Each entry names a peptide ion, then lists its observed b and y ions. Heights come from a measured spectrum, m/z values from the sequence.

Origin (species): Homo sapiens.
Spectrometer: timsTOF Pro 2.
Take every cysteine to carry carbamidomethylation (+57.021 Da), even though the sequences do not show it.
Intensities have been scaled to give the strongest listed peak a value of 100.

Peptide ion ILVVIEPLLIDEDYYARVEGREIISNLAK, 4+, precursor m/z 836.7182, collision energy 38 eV
227.18: 36 b2
326.24: 98 b3
425.31: 100 b4
538.40: 95 b5
550.82: 50 y10^2+
645.39: 17 y6
664.88: 45 y12^2+
667.44: 58 b6
764.49: 79 b7
859.98: 41 y15^2+
887.52: 43 y8
941.51: 4 y16^2+
1008.56: 45 b17^2+
1121.06: 47 y19^2+
1177.60: 48 y20^2+
1234.15: 43 y21^2+
1290.69: 33 y22^2+
1339.21: 91 y23^2+
1403.73: 30 y24^2+
1460.28: 15 y25^2+
1509.81: 30 y26^2+

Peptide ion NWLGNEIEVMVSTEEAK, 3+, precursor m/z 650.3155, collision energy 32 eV
382.20: 100 y7^2+
414.21: 53 b3
447.72: 59 y8^2+
476.24: 69 y4
577.28: 50 y5
585.28: 43 b5
664.31: 42 y6
714.32: 42 b6
763.38: 46 y7
894.42: 38 y8
956.45: 39 b8
993.49: 34 y9
1055.52: 41 b9
1122.53: 56 y10
1186.56: 54 b10

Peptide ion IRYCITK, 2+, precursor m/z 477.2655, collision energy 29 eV
248.16: 29 y2
270.19: 52 b2
361.24: 63 y3
433.26: 59 b3
521.28: 40 y4
593.29: 90 b4
684.34: 33 y5
706.37: 100 b5
807.42: 88 b6
840.44: 40 y6

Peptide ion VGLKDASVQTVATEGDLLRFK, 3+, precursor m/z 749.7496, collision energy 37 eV
396.24: 44 y6^2+
449.75: 70 b9^2+
450.28: 51 y3
489.27: 62 y8^2+
500.28: 65 b10^2+
513.30: 19 b5
539.80: 53 y9^2+
549.81: 67 b11^2+
563.37: 30 y4
575.32: 59 y10^2+
624.85: 53 y11^2+
671.37: 46 b7
770.44: 64 b8
791.48: 57 y6
832.45: 43 y15^2+
848.50: 50 y7
867.97: 52 y16^2+
898.50: 42 b9
899.48: 41 b18^2+
925.49: 29 y17^2+
977.53: 61 b19^2+
977.54: 62 y8
989.53: 56 y18^2+
999.55: 30 b10
1051.07: 100 b20^2+
1078.59: 6 y9
1098.62: 41 b11
1149.63: 31 y10
1248.69: 27 y11
1349.74: 38 y12

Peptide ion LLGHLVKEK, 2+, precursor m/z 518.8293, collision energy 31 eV
276.16: 36 y2
404.25: 49 y3
421.26: 18 b4
503.32: 53 y4
534.34: 32 b5
616.40: 89 y5
633.41: 100 b6
753.46: 39 y6
761.50: 33 b7
810.48: 92 y7
890.55: 25 b8
923.57: 19 y8

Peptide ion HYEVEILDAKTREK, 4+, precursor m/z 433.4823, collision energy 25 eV
301.13: 64 b2
331.20: 42 y5^2+
366.72: 77 y6^2+
424.24: 42 y7^2+
430.17: 51 b3
480.78: 87 y8^2+
529.24: 100 b4
533.30: 64 y4
537.32: 36 y9^2+
601.84: 41 y10^2+
658.28: 86 b5
661.40: 31 y5
732.44: 20 y6
771.37: 38 b6
847.46: 71 y7
960.55: 30 y8

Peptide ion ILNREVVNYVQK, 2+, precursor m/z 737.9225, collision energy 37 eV
275.17: 73 y2
537.30: 100 y4
651.35: 34 y5
725.43: 31 b6
750.41: 47 y6
824.50: 73 b7
938.54: 55 b8
1101.61: 39 b9
1200.67: 41 b10
1248.67: 81 y10